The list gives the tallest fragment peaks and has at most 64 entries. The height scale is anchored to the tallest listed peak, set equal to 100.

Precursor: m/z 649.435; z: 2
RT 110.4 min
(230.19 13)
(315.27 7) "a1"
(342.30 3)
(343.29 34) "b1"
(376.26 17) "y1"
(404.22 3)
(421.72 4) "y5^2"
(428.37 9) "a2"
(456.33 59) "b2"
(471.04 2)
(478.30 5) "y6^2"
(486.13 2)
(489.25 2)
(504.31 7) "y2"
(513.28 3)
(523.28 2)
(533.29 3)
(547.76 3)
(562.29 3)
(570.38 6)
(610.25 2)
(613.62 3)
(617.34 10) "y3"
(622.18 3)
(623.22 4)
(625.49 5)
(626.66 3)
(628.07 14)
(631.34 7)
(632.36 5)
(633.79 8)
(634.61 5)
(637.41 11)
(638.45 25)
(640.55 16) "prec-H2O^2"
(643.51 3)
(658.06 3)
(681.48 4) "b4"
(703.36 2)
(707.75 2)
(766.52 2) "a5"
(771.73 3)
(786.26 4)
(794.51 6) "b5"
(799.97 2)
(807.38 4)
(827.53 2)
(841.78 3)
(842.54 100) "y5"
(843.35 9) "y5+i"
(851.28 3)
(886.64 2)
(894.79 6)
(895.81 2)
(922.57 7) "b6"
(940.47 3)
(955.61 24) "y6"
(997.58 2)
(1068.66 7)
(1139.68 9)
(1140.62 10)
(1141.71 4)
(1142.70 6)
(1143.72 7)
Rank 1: [+229.1629]-LLPQLQK[+229.1629]
Match probability: 85%
Modified residues: a TMT 6/10/11-plex tag on the N-terminus and a TMT 6/10/11-plex tag on K7; Chemical formula: C55[13C]8H110N12[15N]2O14; Monoisotopic mass: 1296.8535 Da; Share of listed intensity explained: 58%; Bond coverage: 5 of 6; Organism: Homo sapiens; Observed mass: 1296.855 Da; Residues the ladder does not order: P3-Q4

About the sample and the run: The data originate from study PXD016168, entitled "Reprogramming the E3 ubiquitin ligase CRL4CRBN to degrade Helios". Species sampled: Homo sapiens. The sample: run type: fraction series; strain: Jurkat; material: cells; health: T-cell acute lymphoblastic leukemia cell line; time: 4 hours; tmt channels: vehicle (DMSO) x3, ALV1 1 µM, ALV2 1 µM; fraction: 4. The protein sample was treated with trypsin for digestion. Peptides were fragmented with CID and the spectra were recorded on Orbitrap Fusion Lumos. MS2 resolution: low (0.5 m/z tolerance).